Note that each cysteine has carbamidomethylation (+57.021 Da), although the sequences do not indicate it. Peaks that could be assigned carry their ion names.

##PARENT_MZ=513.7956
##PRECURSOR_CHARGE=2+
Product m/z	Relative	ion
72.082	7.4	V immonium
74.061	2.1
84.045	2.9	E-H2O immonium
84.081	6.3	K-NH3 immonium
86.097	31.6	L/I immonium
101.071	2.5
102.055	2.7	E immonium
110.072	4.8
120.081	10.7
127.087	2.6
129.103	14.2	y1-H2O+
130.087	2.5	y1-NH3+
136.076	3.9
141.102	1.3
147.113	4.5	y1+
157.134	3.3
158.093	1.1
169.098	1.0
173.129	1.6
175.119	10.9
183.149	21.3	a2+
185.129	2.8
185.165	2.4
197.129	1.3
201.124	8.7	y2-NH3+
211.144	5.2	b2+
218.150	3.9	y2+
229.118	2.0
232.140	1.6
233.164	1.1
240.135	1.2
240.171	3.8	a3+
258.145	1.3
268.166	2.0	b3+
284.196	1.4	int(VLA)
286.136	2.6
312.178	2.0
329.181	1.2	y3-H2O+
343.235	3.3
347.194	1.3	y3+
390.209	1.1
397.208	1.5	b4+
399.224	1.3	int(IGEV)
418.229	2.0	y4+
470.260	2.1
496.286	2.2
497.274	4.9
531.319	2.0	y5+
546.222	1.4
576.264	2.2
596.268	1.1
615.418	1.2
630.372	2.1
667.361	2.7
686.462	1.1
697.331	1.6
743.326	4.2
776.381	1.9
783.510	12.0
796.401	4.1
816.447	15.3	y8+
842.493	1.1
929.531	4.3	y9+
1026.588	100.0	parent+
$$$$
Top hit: PIGEVLAEAK 99%
PTMs: none
Explained intensity: 68%
Bond coverage: 9 of 9
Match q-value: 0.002
From protein: Ribosomal protein uS12 methylthiotransferase RimO (rimO, A0AAW6S2L1)
Measured neutral mass: 1025.577 Da

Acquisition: Taxon: Enterobacter cloacae. Sample details: strain: ATCC 23355; material: cell lysate; extract: streptavidin enrichment of click-labelled proteins. Proteolytic enzyme: trypsin. What were the spectra measured on? Q Exactive Plus. Where isotope peaks gave a fragment's charge, it was converted to its singly charged m/z.